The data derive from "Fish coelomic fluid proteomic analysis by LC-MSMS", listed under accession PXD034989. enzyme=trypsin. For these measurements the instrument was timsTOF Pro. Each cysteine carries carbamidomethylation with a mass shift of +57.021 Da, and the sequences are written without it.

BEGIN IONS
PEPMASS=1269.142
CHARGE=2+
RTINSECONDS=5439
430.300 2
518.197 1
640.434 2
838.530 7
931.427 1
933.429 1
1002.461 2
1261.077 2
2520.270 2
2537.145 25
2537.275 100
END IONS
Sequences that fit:
- GSNCVSVQVACFYNIPTPILVAK: 0.90
PTMs: only the fixed ones | Formula: C113H181N29O33S2 | Calculated monoisotopic mass: 2536.2818 Da | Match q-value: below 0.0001 | Neutral mass: 2536.269 Da | Residues the ladder does not order: G1-V5, S6-V9, C11-I15, P16-T17, P18-I19, L20-K23
Peaks accounted for: 430.300 is y4, 640.434 is y6 +PI, 838.530 is y8 +PT, 518.197 is b5, 931.427 is b9, 1002.461 is b10 +A, 2537.275 is parent